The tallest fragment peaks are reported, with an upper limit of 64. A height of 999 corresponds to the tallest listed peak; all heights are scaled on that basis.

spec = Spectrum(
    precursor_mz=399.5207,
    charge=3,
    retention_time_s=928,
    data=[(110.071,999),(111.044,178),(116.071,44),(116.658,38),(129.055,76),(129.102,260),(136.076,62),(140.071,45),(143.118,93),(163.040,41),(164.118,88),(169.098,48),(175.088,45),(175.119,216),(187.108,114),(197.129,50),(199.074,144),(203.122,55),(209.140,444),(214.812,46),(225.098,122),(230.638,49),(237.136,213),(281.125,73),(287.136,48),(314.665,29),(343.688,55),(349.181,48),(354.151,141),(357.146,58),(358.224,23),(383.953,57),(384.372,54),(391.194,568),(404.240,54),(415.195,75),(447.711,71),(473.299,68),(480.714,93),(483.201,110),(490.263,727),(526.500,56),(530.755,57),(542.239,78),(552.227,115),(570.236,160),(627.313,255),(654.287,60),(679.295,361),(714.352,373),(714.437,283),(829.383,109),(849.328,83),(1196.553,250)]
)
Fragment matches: 175.12 [y1+], 391.19 [y3+], 490.26 [y4+], 714.35 [y6+], 829.38 [y7+], 415.20 [y7++], 480.71 [y8++], 237.14 [b2+], 483.20 [b4+], 570.24 [b5+], 354.15 [b6++], 287.14 [y2-NH3+], 552.23 [b5-H2O+], 209.14 [a2+], 542.24 [a5+], 1196.55 [precursor+], 169.10 [int. VS-H2O], 187.11 [int. VS], 225.10 [int. SH], 110.07 [immonium H]
Proposed peptide: HVMDSHVSER, probability 0.99
PTMs: none
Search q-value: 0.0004
Protein match: Pleckstrin homology domain-containing family G member 3 (PLEKHG3, A1L390)
Position in protein: 912-921
Organism: Homo sapiens
Precursor neutral mass: 1195.540 Da

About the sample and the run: The analysed material came from Homo sapiens. The sample: material: primary tumor tissue (colon); clinical group: colorectal adenocarcinoma; extract: HLA class I peptides (W6/32 immunoprecipitation). Note that the peptides were measured with no protease digestion. These spectra were measured on Orbitrap Ascend.